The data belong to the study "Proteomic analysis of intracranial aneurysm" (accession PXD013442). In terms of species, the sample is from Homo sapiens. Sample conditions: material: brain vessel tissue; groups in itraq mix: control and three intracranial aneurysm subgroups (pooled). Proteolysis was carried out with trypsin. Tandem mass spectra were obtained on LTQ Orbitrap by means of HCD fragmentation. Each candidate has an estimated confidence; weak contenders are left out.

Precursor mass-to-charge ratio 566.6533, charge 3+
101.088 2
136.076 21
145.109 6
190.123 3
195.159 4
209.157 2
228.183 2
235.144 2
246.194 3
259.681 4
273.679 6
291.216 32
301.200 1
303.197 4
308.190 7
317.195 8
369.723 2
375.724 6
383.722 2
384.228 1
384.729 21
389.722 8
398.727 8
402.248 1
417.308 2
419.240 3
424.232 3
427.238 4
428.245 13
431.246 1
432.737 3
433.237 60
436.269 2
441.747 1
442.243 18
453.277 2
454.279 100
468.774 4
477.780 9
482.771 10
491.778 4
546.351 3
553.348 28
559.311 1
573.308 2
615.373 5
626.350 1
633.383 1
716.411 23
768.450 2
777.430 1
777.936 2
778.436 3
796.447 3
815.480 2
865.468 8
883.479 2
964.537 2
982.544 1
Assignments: 291.216 = y1+ | 454.279 = y2+ | 553.348 = y3+ | 716.411 = y4+ | 815.480 = y5+ | 417.308 = b1+ | 209.157 = b1++ | 546.351 = b2+ | 273.679 = b2++ | 633.383 = b3+ | 317.195 = b3++ | 796.447 = b4+ | 398.727 = b4++ | 883.479 = b5+ | 442.243 = b5++ | 982.544 = b6+ | 491.778 = b6++ | 573.308 = b7++ | 436.269 = y2-H2O+ | 615.373 = b3-H2O+ | 308.190 = b3-H2O++ | 778.436 = b4-H2O+ | 389.722 = b4-H2O++ | 865.468 = b5-H2O+ | 433.237 = b5-H2O++ | 964.537 = b6-H2O+ | 482.771 = b6-H2O++ | 768.450 = a4+ | 136.076 = Y immonium | 145.109 = tag ion
Hits:
1. [iTRAQ4plex]-K[iTRAQ4plex]ESYSVYVYK[iTRAQ4plex] | confident, 99%
Modified residues: an iTRAQ 4-plex tag on the N-terminus, an iTRAQ 4-plex tag on K1 and an iTRAQ 4-plex tag on K10
Elemental formula: C72[13C]9H124N15[15N]3O21
Monoisotopic mass: 1696.9401 Da
Mass error: -1.2 ppm
Cleavages seen: 9 of 9
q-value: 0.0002
Measured neutral mass: 1696.938 Da
Stretches of unproven order: none